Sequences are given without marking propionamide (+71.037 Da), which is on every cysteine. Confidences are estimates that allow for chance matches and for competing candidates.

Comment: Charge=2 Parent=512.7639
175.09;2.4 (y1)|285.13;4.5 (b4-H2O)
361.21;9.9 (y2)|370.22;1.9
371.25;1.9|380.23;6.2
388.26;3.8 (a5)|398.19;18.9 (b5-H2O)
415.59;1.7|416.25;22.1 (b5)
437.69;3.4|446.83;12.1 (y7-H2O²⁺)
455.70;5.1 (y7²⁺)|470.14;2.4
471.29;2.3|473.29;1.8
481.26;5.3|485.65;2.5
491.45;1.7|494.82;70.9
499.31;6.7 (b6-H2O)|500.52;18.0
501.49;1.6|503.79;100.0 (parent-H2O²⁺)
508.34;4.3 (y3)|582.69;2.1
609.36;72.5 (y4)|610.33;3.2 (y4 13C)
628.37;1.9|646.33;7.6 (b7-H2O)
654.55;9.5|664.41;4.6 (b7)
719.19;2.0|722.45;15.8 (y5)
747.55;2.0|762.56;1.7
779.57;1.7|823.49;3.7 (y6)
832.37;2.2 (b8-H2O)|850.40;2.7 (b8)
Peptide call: GGSTITFWR (very strong)
Modifications: none | Monoisotopic mass: 1023.5138 Da | Intensity explained: 68% | Cleavages seen: 7 of 8 | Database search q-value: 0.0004 | Neutral mass: 1023.513 Da | Residues whose order the peaks leave open: none

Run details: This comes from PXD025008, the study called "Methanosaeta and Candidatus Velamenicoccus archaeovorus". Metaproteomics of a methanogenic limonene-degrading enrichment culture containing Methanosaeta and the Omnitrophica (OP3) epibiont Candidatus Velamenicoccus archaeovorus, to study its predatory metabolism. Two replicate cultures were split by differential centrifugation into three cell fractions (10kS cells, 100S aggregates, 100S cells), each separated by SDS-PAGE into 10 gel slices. The sample: run type: fraction series; organism: Methanosaeta and Candidatus Velamenicoccus archaeovorus (enrichment culture); material: cells; medium: methanogenic medium with limonene as carbon source; extract: 10 000 S pellet (10kS cells); fraction: gel slice 02. The peptides come from proteins digested with trypsin. Instrument: LTQ Orbitrap Velos (fragmentation by CID). Expect fragment mass errors of up to 0.5 m/z.